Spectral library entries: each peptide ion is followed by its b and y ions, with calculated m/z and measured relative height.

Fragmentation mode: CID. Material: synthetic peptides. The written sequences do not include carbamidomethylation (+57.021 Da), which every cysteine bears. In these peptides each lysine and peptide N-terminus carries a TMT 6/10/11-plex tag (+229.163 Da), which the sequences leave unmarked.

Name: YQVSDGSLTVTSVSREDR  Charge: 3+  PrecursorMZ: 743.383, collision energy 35
290.146 13 y2
393.234 6 b1
419.188 1 y3
475.239 4 y8++
521.292 10 b2
524.773 3 y9++
575.290 3 y4
620.361 13 b3
631.839 5 y11++
662.322 3 y5
675.355 3 y12++
703.865 71 y13++
707.393 6 b4
761.390 2 y6
804.895 7 y15++
822.419 42 b5
848.422 2 y7
854.429 8 y16++
879.441 4 b6
905.481 10 b15++
918.458 10 y17++
949.470 5 y8
966.473 10 b7
970.002 62 b16++
1027.516 100 b17++
1079.557 5 b8
1180.605 2 b9
1279.673 1 b10

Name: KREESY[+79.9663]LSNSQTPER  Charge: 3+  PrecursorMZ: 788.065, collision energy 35
294.218 3 b1++
304.162 1 y2
315.664 1 y5++
359.180 3 y6++
372.268 22 b2++
401.214 35 y3
436.790 40 b3++
459.717 10 y8++
501.311 96 b4++
502.262 22 y4
516.259 3 y9++
544.827 16 b5++
587.428 12 b1
630.321 16 y5
637.774 4 y10++
666.342 22 b6++
681.290 9 y11++
717.353 49 y6
722.884 16 b7++
743.529 56 b2
745.812 81 y12++
766.400 37 b8++
823.421 42 b9++
831.396 16 y7
866.937 8 b10++
872.572 4 b3
888.383 12 y14++
918.428 37 y8
930.966 37 b11++
981.490 11 b12++
1001.614 8 b4
1031.512 23 y9
1088.646 3 b5
1094.538 100 b14++
1274.541 4 y10
1331.676 1 b6
1361.573 24 y11
1444.760 2 b7
1490.616 2 y12
1619.658 2 y13

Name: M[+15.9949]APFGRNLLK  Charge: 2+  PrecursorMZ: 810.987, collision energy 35
376.276 82 y1
377.206 43 b1
448.243 25 b2
453.247 2 b6++
465.308 1 y6++
489.360 25 y2
510.268 7 b7++
545.295 4 b3
566.810 13 b8++
587.369 32 y8++
602.444 18 y3
623.352 42 b9++
716.487 26 y4
749.385 30 b5
872.588 3 y5
905.486 22 b6
929.609 12 y6
1019.529 7 b7
1076.678 1 y7
1132.614 27 b8
1173.731 95 y8
1244.768 59 y9
1245.698 100 b9

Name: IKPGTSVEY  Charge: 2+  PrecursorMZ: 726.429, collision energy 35
343.254 4 b1
427.797 1 b4++
478.321 7 b5++
521.837 24 b6++
571.371 34 b7++
635.892 100 b8++
700.512 25 b2
752.346 15 y7
955.634 1 b5
1042.666 2 b6
1109.604 10 y8
1141.734 4 b7

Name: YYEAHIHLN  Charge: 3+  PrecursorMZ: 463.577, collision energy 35
133.061 2 y1
246.145 6 y2
317.177 5 y5++
352.696 22 y6++
383.204 3 y3
393.234 2 b1
447.221 16 b5++
496.288 5 y4
503.763 8 b6++
556.297 5 b2
572.293 100 b7++
628.835 23 b8++
633.347 4 y5
685.339 23 b3
704.384 1 y6
756.377 8 b4
893.435 1 b5
1006.520 5 b6

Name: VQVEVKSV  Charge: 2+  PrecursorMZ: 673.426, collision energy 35
329.239 79 b1
331.226 1 y4++
445.281 2 y6++
457.297 70 b2
556.366 65 b3
562.376 47 y3
571.371 100 b6++
614.887 65 b7++
661.445 53 y4
685.408 56 b4
784.477 33 b5
790.487 65 y5
889.556 55 y6
1017.614 100 y7

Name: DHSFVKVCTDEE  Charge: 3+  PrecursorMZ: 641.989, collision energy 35
241.632 3 b2++
277.103 3 y2
285.148 3 b3++
345.197 13 b1
358.682 9 b4++
392.130 11 y3
408.216 6 b5++
482.256 12 b2
493.178 7 y4
555.271 2 y7++
569.288 8 b3
586.845 100 b6++
604.805 3 y8++
653.208 8 y5
678.339 2 y9++
716.357 52 b4
721.855 3 y10++
752.277 12 y6
766.918 16 b9++
790.385 5 y11++
815.425 7 b5
824.432 39 b10++
888.953 12 b11++
1109.535 7 y7
1208.603 3 y8

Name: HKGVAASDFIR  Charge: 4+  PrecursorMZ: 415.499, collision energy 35
175.119 4 y1
184.118 1 b1++
218.139 3 y3++
242.167 1 b2+++
261.174 8 b3+++
275.653 2 y4++
288.203 12 y2
294.197 37 b4+++
317.876 100 b5+++
319.169 14 y5++
341.555 77 b6+++
354.687 5 y6++
362.747 5 b2++
367.229 2 b1
370.566 33 b7+++
390.206 3 y7++
391.258 29 b3++
435.271 28 y3
440.792 72 b4++
457.931 6 b9+++
476.311 87 b5++
495.626 2 b10+++
511.829 33 b6++
550.298 27 y4
555.345 8 b7++
612.859 9 b8++
637.330 36 y5
646.880 2 y10++
686.393 2 b9++
708.367 11 y6
779.405 6 y7